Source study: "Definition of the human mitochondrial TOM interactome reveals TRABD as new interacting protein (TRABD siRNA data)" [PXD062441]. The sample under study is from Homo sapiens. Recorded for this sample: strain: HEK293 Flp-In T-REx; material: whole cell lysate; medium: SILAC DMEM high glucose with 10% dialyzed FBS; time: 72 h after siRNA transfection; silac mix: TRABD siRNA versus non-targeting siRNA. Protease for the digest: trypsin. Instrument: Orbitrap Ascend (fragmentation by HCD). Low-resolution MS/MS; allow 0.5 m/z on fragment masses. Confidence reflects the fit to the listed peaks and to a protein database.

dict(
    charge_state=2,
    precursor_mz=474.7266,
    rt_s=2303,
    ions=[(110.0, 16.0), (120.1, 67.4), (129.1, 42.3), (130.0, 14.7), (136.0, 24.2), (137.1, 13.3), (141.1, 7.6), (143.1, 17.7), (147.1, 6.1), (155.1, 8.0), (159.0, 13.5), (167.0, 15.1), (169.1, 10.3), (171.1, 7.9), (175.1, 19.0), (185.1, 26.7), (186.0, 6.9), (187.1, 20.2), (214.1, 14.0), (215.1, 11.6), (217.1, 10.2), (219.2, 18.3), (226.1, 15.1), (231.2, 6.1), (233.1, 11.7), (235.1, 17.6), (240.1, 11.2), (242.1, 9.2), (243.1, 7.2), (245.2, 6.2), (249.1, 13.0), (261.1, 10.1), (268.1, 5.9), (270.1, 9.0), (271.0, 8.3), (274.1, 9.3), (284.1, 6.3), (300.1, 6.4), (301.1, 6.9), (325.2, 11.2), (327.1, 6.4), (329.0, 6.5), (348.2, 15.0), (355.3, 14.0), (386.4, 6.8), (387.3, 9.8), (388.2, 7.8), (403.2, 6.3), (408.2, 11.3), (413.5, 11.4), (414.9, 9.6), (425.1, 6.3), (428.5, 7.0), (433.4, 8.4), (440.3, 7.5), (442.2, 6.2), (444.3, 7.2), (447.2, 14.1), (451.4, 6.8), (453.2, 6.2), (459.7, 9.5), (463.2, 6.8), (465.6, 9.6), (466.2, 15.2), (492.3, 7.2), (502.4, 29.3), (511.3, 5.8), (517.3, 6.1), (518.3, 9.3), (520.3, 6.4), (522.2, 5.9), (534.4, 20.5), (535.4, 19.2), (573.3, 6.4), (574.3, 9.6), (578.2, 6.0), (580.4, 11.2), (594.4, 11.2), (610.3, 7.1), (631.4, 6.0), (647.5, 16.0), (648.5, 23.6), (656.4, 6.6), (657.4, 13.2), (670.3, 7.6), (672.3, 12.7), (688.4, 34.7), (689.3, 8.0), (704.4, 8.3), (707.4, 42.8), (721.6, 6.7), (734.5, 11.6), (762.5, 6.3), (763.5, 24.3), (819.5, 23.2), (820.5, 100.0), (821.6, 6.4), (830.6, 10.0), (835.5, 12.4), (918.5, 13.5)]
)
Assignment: EMGEFGLR(+10) - 99%
Elemental formula: C34[13C]6H63N7[15N]4O13S
Theoretical neutral mass: 947.4410 Da
Error: -2.5 ppm
Matched intensity: 20%
Bond coverage: 6 of 7
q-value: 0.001
Protein match: Retinal dehydrogenase 2 (ALDH1A2, O94788)
Organism: Homo sapiens
Measured neutral mass: 947.439 Da
Order not fixed by the main ion series: G6-L7
Interpreted peaks: 185.1 = y1+ | 355.3 = y3+ | 502.4 = y4+ | 631.4 = y5+ | 688.4 = y6+ | 819.5 = y7+ | 261.1 = b2+ | 447.2 = b4+ | 594.4 = b5+ | 670.3 = y6-H2O+ | 300.1 = b3-H2O+ | 233.1 = a2+ | 120.1 = immonium F | 689.3 = y6+ isotope